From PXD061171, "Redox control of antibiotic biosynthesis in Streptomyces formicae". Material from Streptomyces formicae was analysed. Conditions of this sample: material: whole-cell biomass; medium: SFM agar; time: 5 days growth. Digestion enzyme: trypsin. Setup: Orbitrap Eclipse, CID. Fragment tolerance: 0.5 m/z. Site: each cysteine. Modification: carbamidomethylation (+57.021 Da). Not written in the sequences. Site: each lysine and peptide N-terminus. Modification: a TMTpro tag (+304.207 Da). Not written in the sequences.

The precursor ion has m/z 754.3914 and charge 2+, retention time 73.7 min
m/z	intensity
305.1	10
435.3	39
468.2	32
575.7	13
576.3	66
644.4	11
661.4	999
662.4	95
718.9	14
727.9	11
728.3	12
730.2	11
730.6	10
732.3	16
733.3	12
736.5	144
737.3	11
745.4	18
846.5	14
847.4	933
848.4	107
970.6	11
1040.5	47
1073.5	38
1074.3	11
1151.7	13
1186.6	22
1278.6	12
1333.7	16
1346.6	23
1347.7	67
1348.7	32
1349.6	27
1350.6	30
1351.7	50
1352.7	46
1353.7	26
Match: YYTDPEIFR - almost certain
Modifications: only the fixed ones | Precursor error: +0.2 ppm | Backbone bonds with an ion: 5 of 8 | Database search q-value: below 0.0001 | Protein's organism: Streptomyces formicae | Neutral mass: 1506.768 Da | Order not fixed by the main ion series: Y2-D4, P5-E6
Fragment matches: y(3) 435.3, y(5) 661.4, y(8) 1040.5, b(1) 468.2, b(4) 847.4, b(6) 1073.5, b(7) 1186.6, b(8) 1333.7, y(5) M+1 662.4, b(4) M+1 848.4